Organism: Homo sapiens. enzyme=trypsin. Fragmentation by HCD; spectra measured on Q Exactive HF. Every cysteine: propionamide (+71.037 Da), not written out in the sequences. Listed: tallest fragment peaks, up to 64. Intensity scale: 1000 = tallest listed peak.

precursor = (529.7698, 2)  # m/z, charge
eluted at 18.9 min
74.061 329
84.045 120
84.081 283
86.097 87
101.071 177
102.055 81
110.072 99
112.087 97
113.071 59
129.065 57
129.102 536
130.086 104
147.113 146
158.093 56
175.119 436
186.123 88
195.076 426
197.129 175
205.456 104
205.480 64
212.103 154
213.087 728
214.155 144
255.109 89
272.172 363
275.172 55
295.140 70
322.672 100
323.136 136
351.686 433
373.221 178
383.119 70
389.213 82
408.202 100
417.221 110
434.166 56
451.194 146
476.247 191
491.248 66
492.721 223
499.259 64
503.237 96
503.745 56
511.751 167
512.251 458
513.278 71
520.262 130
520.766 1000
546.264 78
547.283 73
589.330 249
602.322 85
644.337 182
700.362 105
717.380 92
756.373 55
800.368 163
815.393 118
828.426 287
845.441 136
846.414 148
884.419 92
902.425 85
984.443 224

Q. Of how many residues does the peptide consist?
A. Residue count: 8.

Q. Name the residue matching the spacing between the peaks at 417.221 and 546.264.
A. The distance between the peaks is 129.043, which fits the residue mass of glutamate (E), 129.043.

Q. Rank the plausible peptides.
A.
1. QIDRENQR - high, 99%

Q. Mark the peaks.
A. {"y1": 175.119, "y3": 417.221, "y4": 546.264, "y5 2+": 351.686, "b4": 513.278, "b7": 884.419, "y1-NH3": 158.093, "y6-NH3": 800.368, "a1": 101.071, "a2": 214.155, "precursor-H2O 2+": 520.766, "imm. E-H2O": 84.045, "imm. L/I": 86.097, "imm. E": 102.055, "imm. R-NH3": 112.087}

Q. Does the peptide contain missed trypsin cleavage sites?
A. The enzyme failed to cut after R4, giving a count of 1.

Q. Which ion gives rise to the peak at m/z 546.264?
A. The annotation at m/z 546.264 is y4, which stands for the last 4 residues (ENQR), charge 1+.